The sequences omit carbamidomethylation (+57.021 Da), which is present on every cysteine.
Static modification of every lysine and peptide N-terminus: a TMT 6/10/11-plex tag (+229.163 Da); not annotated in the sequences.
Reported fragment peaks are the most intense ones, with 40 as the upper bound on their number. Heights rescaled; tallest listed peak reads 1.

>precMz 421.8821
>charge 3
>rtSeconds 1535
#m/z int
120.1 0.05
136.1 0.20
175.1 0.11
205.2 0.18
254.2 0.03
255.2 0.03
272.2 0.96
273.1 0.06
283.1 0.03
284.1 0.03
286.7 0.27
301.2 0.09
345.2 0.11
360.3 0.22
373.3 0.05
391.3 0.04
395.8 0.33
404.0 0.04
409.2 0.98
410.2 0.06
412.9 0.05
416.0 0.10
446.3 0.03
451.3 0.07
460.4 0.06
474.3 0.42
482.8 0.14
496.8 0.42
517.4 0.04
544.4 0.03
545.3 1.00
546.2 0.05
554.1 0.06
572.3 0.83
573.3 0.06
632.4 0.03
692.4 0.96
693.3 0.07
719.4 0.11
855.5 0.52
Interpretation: DEAFYHPR
Confidence: 99%
PTMs: only the fixed ones
Monoisotopic mass: 1262.6247 Da
Precursor error: -0.2 ppm
Bond coverage: 7 of 7
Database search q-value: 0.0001
Protein: PAX-interacting protein 1 (PAXIP1, Q6ZW49)
Position in protein: 177-184
Species: Homo sapiens
Precursor neutral mass: 1262.624 Da
Order not fixed by the main ion series: none
Ion assignments: 545.3 b(3) or b(7)++ | 409.2 y(3) | 692.4 b(4) | 272.2 y(2) | 572.3 y(4) | 855.5 b(5) | 474.3 b(2) | 496.8 b(6)++ | 395.8 y(6)++ | 286.7 y(4)++ | 360.3 y(5)++ | 136.1 immonium Y | 205.2 y(3)++ | 345.2 b(1) | 719.4 y(5) | 175.1 y(1) | 416.0 prec-H2O+++ | 301.2 y(7)-H2O+++ | 451.3 y(7)-H2O++ | 693.3 b(4) isotope | 410.2 y(3) isotope | 460.4 y(7)++ | 573.3 y(4) isotope | 120.1 immonium F | 391.3 y(3)-H2O | 517.4 a(3) | 255.2 y(2)-NH3 | 254.2 y(2)-H2O | 446.3 a(2)

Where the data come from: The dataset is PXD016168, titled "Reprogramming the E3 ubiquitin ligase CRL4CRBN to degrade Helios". The biological source of the sample is Homo sapiens. Experimental condition: run type: fraction series; strain: Jurkat; material: cells; health: T-cell acute lymphoblastic leukemia cell line; time: 4 hours; tmt channels: vehicle (DMSO) x3, ALV1 1 µM, ALV2 1 µM; fraction: 12. The protease used was trypsin. Precursors were fragmented using CID; instrument: Orbitrap Fusion Lumos. MS2 resolution: low (0.5 m/z tolerance).